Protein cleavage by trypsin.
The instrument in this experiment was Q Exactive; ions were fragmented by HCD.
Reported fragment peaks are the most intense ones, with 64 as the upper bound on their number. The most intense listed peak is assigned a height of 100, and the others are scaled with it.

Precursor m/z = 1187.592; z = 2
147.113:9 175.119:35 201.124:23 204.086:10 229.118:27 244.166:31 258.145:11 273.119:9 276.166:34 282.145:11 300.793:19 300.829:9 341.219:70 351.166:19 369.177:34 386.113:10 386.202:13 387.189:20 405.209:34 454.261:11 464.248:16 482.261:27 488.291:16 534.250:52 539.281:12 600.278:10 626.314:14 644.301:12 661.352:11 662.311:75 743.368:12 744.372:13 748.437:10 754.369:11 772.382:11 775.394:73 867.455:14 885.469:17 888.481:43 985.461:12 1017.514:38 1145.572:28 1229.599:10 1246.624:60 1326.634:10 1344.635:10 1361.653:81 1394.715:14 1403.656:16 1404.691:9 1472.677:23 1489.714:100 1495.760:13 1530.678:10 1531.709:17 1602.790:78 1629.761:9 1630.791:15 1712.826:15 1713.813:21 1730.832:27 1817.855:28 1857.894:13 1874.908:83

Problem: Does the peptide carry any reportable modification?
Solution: No reportable modification.

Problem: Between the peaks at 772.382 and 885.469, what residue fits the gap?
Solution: Between the peaks lies a gap of 113.087, matching leucine or isoleucine (L/I), for which the residue mass is 113.084.

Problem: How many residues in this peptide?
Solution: A total of 21 residues.

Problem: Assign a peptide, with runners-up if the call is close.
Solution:
  EVASLGSQLQDTQELLQEETR - 0.99

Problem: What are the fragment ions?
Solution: 175.119 y1 | 276.166 y2 | 405.209 y3 | 534.250 y4 | 662.311 y5 | 775.394 y6 | 888.481 y7 | 1017.514 y8 | 1145.572 y9 | 1246.624 y10 | 1361.653 y11 | 1489.714 y12 | 1602.790 y13 | 1730.832 y14 | 1874.908 y16 | 229.118 b2 | 387.189 b4 | 772.382 b8 | 885.469 b9 | 1229.599 b12 | 644.301 y5-H2O | 1344.635 y11-NH3 | 1472.677 y12-NH3 | 1712.826 y14-H2O | 1713.813 y14-NH3 | 1857.894 y16-NH3 | 282.145 b3-H2O | 369.177 b4-H2O | 482.261 b5-H2O | 539.281 b6-H2O | 626.314 b7-H2O | 754.369 b8-H2O | 867.455 b9-H2O | 201.124 a2 | 258.145 VAS internal | 273.119 GSQ internal | 386.202 LGSQ internal

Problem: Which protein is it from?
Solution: Myosin heavy chain 11 (Myh11, A0A8I5ZNN9), residues 1316 to 1336.

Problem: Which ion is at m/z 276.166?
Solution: For m/z 276.166, the assignment is y2: the last 2 residues (TR), charge 1+.

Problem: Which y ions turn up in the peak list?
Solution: y1, y2, y3, y4, y5, y6, y7, y8, y9, y10, y11, y12, y13, y14 and y16.